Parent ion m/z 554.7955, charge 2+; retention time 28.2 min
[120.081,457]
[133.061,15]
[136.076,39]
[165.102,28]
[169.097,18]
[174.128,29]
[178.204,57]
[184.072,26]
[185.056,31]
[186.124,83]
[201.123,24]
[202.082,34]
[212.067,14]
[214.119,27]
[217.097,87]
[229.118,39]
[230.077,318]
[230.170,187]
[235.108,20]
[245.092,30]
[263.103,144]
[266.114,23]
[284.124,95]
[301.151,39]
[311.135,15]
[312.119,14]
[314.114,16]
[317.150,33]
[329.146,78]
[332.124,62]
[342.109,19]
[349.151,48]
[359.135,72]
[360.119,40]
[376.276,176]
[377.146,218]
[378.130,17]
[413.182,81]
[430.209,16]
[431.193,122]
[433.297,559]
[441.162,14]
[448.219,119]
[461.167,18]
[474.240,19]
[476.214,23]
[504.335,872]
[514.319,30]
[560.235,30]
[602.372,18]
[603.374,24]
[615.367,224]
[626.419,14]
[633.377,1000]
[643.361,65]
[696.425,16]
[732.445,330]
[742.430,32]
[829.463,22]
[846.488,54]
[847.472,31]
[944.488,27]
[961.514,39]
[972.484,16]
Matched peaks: {"120.081": "F immonium", "230.170": "tag ion", "329.146": "internal GDVG", "349.151": "a4", "359.135": "b4-H2O", "376.276": "y1", "377.146": "b4", "448.219": "a5", "476.214": "b5", "615.367": "y4-H2O", "633.377": "y4", "732.445": "y5", "829.463": "y6-H2O", "847.472": "y6"}
Best match: GFGDVGEAK(tmt), highly likely / GFGDVEGAK(tmt), less likely
The order of two neighbouring residues is in doubt.
Modifications: a TMT 6/10/11-plex tag on K9 | Molecular formula: C46[13C]4H78N11[15N]O16 | Calculated monoisotopic mass: 1107.5763 Da | Intensity explained: 46% | Measured neutral mass: 1107.576 Da | Order not fixed by the main ion series: G1-G3, G6-A8

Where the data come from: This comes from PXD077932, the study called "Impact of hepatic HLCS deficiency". Sample species: Mus musculus. Sample details: run type: fraction series; material: liver; genotype: Hlcs floxed; time: 24 h fasted; tmt mix: eGFP-injected control and iCre-injected Hlcs liver knockout; fraction: 7. The digesting enzyme was trypsin. Peptides were fragmented with HCD and the spectra were recorded on Orbitrap Fusion Lumos.